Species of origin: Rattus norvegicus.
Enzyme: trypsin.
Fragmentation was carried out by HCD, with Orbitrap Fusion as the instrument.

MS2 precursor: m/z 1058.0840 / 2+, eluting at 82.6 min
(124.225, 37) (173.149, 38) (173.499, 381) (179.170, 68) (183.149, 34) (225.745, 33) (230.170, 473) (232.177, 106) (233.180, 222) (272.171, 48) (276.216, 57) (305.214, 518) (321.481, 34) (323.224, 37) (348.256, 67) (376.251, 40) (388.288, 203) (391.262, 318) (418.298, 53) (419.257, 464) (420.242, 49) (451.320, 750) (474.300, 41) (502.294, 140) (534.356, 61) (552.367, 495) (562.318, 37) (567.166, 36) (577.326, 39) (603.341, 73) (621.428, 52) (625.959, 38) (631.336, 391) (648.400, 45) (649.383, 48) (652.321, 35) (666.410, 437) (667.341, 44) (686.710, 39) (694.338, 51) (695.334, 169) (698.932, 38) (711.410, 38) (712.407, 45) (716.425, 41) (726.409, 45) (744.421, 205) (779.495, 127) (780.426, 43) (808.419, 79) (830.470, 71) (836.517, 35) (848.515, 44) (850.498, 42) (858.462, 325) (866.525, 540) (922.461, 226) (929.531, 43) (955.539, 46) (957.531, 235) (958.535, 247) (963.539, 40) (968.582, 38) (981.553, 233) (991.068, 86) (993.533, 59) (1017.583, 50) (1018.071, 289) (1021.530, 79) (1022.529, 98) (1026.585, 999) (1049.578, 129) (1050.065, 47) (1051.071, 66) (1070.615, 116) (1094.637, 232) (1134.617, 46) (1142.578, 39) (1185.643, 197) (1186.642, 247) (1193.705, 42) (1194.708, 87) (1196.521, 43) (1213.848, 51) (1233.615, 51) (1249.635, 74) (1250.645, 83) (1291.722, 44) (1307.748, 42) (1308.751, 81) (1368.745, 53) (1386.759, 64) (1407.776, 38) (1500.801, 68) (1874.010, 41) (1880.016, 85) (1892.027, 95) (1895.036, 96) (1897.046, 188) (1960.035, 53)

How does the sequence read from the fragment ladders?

With a charge of 2+, the precursor at m/z 1058.0840 amounts to 2114.153 Da as a neutral molecule.

Beginning at water plus a proton (19.018), read the y ions from the C-terminus:
y1 451.320: +432.302 = K(+304.21)
y2 552.367: +101.047 = T
y3 666.410: +114.043 = N
y4 779.495: +113.085 = L/I
y5 866.525: +87.030 = S
y6 981.553: +115.028 = D
y7 1094.637: +113.084 = L/I
y8 1193.705: +99.068 = V
y9 1307.748: +114.043 = N
Last y ion to whole peptide (MH+): 807.41 = residues not identified by this step

b series, N-terminal residue first, counted from a proton (1.007):
b1 419.257: +418.250 = N with the terminal +304.21
b3 695.334: +276.077 = a mass that would fit E + M(+15.99)
b4 808.419: +113.085 = L/I
b5 922.461: +114.042 = N
b6 1021.530: +99.069 = V
b7 1134.617: +113.087 = L/I
b8 1249.635: +115.018 = D

What the steps support is (tmtpro)-N{276.077}LNVLDSLNTK(tmtpro); they leave the rest open. Read L as L or I.

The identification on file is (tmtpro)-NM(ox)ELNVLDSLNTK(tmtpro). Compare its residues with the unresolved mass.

- M(ox)E: calculated 276.078, observed 276.077
Total: 2114.154 Da calculated, 2114.153 Da from the precursor.

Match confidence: 99%
Peak assignments:
y1 451.320
y5 866.525
tag ion 305.214
y2 552.367
b1 419.257
y3 666.410
b3-CH4SO 631.336
b5-CH4SO 858.462
a1 391.262
b8-CH4SO isotope 1186.642
b6-CH4SO isotope 958.535
b6-CH4SO 957.531
y6 981.553
y7 1094.637
b5 922.461
b4-CH4SO 744.421
b8-CH4SO 1185.643
b3 695.334
b2-CH4SO 502.294
precursor-NH3++ 1049.578
y4 779.495
b7-CH4SO 1070.615
b6 isotope 1022.529
b8 isotope 1250.645
b4 808.419
b6 1021.530
b8 1249.635
y2-H2O 534.356
a6 993.533
y3-NH3 649.383
b7 1134.617
y3-H2O 648.400
a3 667.341
y5-H2O 848.515
a4 780.426
y8 1193.705
y9 1307.748
y6-H2O 963.539